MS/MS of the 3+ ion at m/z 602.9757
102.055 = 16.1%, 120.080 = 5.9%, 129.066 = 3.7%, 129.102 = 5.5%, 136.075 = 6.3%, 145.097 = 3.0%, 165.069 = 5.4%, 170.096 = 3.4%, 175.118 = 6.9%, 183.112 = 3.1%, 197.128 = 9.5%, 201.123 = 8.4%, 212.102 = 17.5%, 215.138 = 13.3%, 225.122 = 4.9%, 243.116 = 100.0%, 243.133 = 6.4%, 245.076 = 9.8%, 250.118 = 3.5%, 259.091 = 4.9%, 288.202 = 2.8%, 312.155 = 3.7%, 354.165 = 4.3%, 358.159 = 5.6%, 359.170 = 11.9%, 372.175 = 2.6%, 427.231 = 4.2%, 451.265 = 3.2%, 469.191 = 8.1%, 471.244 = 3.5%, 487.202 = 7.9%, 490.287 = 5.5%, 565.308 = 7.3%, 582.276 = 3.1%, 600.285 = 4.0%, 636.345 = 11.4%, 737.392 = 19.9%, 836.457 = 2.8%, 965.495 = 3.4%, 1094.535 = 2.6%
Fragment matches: {"102.055": "a1", "136.075": "immonium Y", "175.118": "y1", "215.138": "a2", "225.122": "b2-H2O", "243.133": "b2", "288.202": "y2", "354.165": "b3-H2O", "358.159": "internal-IED", "372.175": "b3", "451.265": "y3", "469.191": "b4-H2O", "471.244": "internal-IEDI", "487.202": "b4", "565.308": "y4", "582.276": "b5-H2O", "600.285": "b5", "636.345": "y5", "737.392": "y6", "836.457": "y7", "965.495": "y8", "1094.535": "y9"}
Candidate: EIEDIIEEVTANYIR
Est. probability: 99%
Also possible: n/a
Modifications: none | Precursor error: +0.3 ppm | Bond coverage: 13 of 14 | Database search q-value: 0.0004 | Protein match: IQ motif containing GTPase activating protein 2 (IQGAP2, F6V6L8) | Species: Equus caballus

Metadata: Organism: Equus caballus. Conditions of this sample: material: synovial fluid; extract: ProteoMiner depleted. Proteins were cut into peptides with trypsin. The instrument in this experiment was Q Exactive.